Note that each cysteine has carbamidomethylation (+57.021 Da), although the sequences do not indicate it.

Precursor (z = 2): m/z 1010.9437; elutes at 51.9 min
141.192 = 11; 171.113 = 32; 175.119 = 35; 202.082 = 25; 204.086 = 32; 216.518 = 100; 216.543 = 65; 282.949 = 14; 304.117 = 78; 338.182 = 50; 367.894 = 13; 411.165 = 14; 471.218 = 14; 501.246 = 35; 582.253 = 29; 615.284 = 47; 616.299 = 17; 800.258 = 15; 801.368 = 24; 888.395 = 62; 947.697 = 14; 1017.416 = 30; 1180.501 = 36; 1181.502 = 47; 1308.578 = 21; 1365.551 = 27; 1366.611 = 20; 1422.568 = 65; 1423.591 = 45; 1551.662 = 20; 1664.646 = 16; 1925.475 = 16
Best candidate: GLADNQGGQYESWNYYR
P(correct): 99%
Monoisotopic mass: 2019.8711 Da; Mass error: +0.9 ppm; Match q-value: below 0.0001; Neutral mass: 2019.873 Da; Stretches of unproven order: G1-L2, A3-N5, Q6-G8, Y10-E11
Peak annotations: [(175.119, "y1"), (338.182, "y2"), (501.246, "y3"), (615.284, "y4"), (801.368, "y5"), (888.395, "y6"), (1180.501, "y8"), (1308.578, "y9"), (171.113, "b2"), (471.218, "b5"), (582.253, "b6-NH3"), (1181.502, "y8 M+1")]

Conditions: organism=Bos taurus. Recorded for this sample: material: anterior pituitary; time: 21 weeks of age. The digestion used trypsin. Precursors were fragmented using HCD; instrument: Q Exactive HF.